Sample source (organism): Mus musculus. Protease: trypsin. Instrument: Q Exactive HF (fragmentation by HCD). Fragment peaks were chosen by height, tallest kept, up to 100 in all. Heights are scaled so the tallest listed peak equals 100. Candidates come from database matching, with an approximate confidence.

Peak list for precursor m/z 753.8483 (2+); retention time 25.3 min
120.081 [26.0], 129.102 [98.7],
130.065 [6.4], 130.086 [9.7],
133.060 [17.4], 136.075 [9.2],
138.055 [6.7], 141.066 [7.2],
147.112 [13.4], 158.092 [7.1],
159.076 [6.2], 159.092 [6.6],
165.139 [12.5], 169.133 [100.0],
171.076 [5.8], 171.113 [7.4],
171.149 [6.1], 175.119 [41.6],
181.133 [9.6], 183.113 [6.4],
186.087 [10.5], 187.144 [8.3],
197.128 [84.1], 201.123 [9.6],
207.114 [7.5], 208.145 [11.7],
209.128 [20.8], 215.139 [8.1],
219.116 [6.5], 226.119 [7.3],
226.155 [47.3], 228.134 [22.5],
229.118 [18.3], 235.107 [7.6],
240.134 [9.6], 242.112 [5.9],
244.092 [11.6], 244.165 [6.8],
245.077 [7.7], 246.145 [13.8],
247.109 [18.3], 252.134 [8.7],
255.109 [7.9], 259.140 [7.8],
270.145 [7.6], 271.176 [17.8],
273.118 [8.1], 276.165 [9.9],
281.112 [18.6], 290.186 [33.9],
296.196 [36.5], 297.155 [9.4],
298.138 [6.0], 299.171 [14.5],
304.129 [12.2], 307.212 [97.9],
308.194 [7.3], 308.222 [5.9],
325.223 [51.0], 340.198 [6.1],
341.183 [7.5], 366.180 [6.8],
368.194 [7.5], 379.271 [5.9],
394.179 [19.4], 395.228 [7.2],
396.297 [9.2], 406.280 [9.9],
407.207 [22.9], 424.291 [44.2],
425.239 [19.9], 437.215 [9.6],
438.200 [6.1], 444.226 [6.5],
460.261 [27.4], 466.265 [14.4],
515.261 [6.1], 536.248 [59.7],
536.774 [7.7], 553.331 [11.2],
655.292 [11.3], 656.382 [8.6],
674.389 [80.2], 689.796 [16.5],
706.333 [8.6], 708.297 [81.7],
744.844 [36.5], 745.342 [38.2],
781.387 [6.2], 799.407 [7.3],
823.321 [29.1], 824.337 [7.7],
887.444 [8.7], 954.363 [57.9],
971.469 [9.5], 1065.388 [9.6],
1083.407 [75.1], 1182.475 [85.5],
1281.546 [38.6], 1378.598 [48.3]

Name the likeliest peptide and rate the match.
KPVVEMDGDEMTR
Confidence: 99%
Competing matches: none close

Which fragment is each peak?
175.12 y1 +R | 276.17 y2 +T | 407.21 y3 +M | 536.25 y4 +E | 708.30 y6 +GD | 823.32 y7 +D | 954.36 y8 +M | 1083.41 y9 +E | 1182.48 y10 +V | 1281.55 y11 +V | 1378.60 y12 +P | 689.80 y12^2 | 226.16 b2 +KP | 325.22 b3 +V | 424.29 b4 +V | 553.33 b5 +E | 799.41 b7 +MD | 158.09 y1-17 | 259.14 y2-17 | 1065.39 y9-18 | 208.15 b2-18 | 209.13 b2-17 | 307.21 b3-18 | 308.19 b3-17 | 406.28 b4-18 | 781.39 b7-18 | 396.30 a4 | 744.84 precursor-18^2 | 745.34 precursor-17^2 | 169.13 internal PV-28 | 197.13 internal PV | 201.12 internal VE-28 | 229.12 internal VE | 245.08 internal DE | 296.20 internal PVV | 425.24 internal PVVE

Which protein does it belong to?
Isocitrate dehydrogenase [NADP], mitochondrial (Idh2, P54071), residues 48 to 60.

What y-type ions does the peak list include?
y1, y2, y3, y4, y6, y7, y8, y9, y10, y11 and y12.